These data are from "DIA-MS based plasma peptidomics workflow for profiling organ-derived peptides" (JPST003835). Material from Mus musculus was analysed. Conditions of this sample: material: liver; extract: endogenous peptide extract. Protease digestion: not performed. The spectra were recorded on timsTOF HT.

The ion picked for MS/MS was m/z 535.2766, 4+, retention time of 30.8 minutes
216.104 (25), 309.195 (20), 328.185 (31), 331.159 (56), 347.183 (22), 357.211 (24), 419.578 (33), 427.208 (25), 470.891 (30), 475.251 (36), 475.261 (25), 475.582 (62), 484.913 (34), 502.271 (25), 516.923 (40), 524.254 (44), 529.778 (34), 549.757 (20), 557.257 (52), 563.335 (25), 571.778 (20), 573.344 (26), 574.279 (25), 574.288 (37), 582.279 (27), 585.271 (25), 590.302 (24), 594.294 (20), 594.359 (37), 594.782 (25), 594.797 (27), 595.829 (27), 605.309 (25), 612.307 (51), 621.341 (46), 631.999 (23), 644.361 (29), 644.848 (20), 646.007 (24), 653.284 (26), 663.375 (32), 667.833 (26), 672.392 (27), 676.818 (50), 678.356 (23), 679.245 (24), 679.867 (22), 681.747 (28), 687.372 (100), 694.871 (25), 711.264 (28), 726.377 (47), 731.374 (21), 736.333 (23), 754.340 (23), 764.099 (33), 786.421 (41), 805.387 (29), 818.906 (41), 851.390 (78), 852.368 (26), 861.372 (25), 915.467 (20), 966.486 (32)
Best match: PTFKFDDPKFEVIDKPQS
Certainty: secure
Modified residues: none
Monoisotopic mass: 2137.0732 Da
Intensity explained: 37%
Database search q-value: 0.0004
Precursor neutral mass: 2137.077 Da
Peak labels: 331.159 y3, 574.279 y5, 687.372 y6, 786.421 y7, 915.467 y8, 595.829 y10 2+, 644.361 y11 2+, 621.341 b5, 851.390 b7, 612.307 b10 2+, 676.818 b11 2+, 726.377 b12 2+, 678.356 b17 3+, 557.257 y5-NH3, 529.778 b9-H2O 2+, 667.833 b11-H2O 2+, 328.185 internal VID, 357.211 internal IDK